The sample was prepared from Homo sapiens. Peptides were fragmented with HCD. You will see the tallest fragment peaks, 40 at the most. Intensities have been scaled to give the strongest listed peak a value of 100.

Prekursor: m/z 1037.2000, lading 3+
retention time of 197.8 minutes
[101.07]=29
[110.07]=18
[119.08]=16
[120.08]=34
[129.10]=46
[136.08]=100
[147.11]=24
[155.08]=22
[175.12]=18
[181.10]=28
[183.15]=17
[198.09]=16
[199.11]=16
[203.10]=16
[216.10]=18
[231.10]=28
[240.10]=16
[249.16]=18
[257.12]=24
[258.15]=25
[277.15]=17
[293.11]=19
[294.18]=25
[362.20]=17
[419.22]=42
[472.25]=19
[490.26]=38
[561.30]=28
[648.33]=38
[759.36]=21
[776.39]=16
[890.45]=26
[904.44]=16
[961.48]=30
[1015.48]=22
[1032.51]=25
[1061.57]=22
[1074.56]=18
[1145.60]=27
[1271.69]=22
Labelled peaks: 147.11 = y1 +K, 362.20 = y3 +SQ, 419.22 = y4 +G, 490.26 = y5 +A, 561.30 = y6 +A, 648.33 = y7 +S, 776.39 = y8 +Q, 904.44 = y9 +Q, 1032.51 = y10 +Q, 1145.60 = y11 +L, 258.15 = b3 +SGI, 890.45 = b9, 961.48 = b10 +A, 1074.56 = b11 +L, 129.10 = y1-H2O, 472.25 = y5-H2O, 759.36 = y8-NH3, 1015.48 = y10-NH3, 181.10 = internal PT-H2O, 198.09 = internal QS-H2O, 199.11 = internal PT, 216.10 = internal QS, 249.16 = internal LY-CO, 257.12 = internal QQ, 277.15 = internal LY, 101.07 = Q immonium, 136.08 = Y immonium
Proposed sequence: SGIQQYAAAALPTLYSQ(+0.98)SLLQQQSAAGSQK (confidence 65%) or SGIQQYAAAALPTLYSQSLLQQQSAAGSQK with an M+1 precursor (confidence 25%)
Taxon: Homo sapiens